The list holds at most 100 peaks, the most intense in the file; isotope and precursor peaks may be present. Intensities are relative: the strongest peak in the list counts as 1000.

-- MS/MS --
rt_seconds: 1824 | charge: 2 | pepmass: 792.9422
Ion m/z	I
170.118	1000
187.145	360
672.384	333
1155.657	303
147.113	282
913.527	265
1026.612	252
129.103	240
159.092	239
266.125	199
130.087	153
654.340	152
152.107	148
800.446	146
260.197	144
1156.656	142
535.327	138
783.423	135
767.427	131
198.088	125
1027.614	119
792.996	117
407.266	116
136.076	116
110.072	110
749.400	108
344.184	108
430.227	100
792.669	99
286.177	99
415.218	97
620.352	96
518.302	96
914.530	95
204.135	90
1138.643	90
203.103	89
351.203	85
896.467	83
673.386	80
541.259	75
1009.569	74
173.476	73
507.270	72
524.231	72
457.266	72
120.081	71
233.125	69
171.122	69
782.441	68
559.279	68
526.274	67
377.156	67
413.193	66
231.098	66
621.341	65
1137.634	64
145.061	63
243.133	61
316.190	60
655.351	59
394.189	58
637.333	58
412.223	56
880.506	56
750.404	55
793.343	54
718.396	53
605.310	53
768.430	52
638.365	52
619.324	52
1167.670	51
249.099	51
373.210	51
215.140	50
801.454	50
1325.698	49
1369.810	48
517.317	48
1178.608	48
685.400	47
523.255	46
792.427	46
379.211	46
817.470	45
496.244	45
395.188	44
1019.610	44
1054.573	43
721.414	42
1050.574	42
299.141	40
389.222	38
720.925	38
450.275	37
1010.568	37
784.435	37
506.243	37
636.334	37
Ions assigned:
147.11 y1
260.20 y2
407.27 y3
535.33 y4
672.38 y5
800.45 y6
913.53 y7
457.27 y7++
1026.61 y8
1155.66 y9
1369.81 y10
685.40 y10++
720.93 y11++
145.06 b2
430.23 b4
559.28 b5
1050.57 b9
1178.61 b10
1325.70 b11
129.10 y1-H2O
130.09 y1-NH3
517.32 y4-H2O
518.30 y4-NH3
783.42 y6-NH3
1009.57 y8-NH3
1137.63 y9-H2O
1138.64 y9-NH3
198.09 b3-H2O
412.22 b4-H2O
541.26 b5-H2O
654.34 b6-H2O
767.43 b7-H2O
896.47 b8-NH3
215.14 int(EL-CO)
243.13 int(EL)
266.13 int(QH)
286.18 int(AK[hydroxyisobutyryl])
316.19 int(K[hydroxyisobutyryl]E-CO)
344.18 int(K[hydroxyisobutyryl]E)
373.21 int(SAK[hydroxyisobutyryl])
379.21 int(LQH)
389.22 int(QFL)
413.19 int(HQF)
415.22 int(AK[hydroxyisobutyryl]E)
507.27 int(LQHQ)
526.27 int(HQFL)
110.07 H immonium
120.08 F immonium
673.39 y5 iso1
768.43 b7-H2O iso1
801.45 y6 iso1
914.53 y7 iso1
1010.57 y8-NH3 iso1
1027.61 y8 iso1
1156.66 y9 iso1
Rank 1: GSAK[hydroxyisobutyryl]ELLQHQFLK
Est. probability: 90%
Modified residues: hydroxyisobutyrylation on K4; Molecular formula: C72H117N19O21; Calculated mass: 1583.8671 Da; Mass error: +1.7 ppm; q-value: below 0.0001; Protein's organism: Mus musculus; Neutral mass: 1583.870 Da; Order taken from the database: G1-S2

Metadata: The sample was prepared from Mus musculus. Protein digestion was performed with trypsin. Measured on Q Exactive Plus (HCD).